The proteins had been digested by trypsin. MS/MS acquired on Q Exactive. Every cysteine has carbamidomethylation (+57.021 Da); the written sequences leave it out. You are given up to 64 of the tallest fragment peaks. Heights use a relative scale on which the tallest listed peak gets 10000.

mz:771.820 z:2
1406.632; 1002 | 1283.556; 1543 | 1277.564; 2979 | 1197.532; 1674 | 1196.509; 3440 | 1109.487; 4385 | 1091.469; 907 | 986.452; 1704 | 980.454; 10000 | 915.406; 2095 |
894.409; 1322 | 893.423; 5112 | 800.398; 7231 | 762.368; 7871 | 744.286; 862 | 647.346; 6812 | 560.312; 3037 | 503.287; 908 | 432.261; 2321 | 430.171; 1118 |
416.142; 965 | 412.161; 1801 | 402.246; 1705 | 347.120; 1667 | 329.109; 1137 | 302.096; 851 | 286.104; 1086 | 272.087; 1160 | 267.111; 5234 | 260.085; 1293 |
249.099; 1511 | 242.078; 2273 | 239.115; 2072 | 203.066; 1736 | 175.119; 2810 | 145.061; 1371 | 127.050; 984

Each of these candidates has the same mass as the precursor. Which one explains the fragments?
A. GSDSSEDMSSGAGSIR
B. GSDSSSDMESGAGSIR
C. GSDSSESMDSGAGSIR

C, i.e. GSDSSESMDSGAGSIR.

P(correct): 99%
Explained peaks: b(2)-18 (127.050) | b(2) (145.061) | y(1) (175.119) | internal SD (203.066) | b(3)-18 (242.078) | b(3) (260.085) | b(4)-18 (329.109) | b(4) (347.120) | b(5)-18 (416.142) | y(4) (432.261) | y(5) (503.287) | y(6) (560.312) | y(7) (647.346) | y(8) (762.368) | y(9) (893.423) | y(10) (980.454) | y(11)-18 (1091.469) | y(11) (1109.487) | y(12) (1196.509) | y(13) (1283.556)